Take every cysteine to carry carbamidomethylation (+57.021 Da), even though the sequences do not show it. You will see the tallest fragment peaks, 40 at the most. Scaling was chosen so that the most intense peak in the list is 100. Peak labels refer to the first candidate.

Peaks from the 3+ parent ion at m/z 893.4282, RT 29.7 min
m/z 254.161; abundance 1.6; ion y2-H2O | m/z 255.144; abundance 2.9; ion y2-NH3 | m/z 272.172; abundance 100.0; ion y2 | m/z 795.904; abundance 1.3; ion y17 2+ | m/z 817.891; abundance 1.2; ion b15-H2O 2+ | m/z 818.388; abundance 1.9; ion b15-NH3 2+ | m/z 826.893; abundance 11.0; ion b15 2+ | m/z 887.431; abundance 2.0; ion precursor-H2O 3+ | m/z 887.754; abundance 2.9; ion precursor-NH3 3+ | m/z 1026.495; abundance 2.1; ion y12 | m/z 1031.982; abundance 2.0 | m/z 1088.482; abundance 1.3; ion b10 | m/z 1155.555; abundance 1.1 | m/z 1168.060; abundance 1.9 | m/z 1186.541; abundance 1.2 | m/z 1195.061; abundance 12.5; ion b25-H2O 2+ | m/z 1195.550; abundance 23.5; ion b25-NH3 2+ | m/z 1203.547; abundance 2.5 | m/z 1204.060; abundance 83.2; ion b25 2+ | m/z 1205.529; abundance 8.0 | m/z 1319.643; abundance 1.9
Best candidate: QSETGGWRGEVPRPDAAGPAGSAGDPR [tentative]
Neutral mass: 2677.263 Da

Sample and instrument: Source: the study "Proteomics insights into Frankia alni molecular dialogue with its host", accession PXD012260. Derived from Frankia alni ACN14a. Digest: trypsin. Acquisition was done on Q Exactive.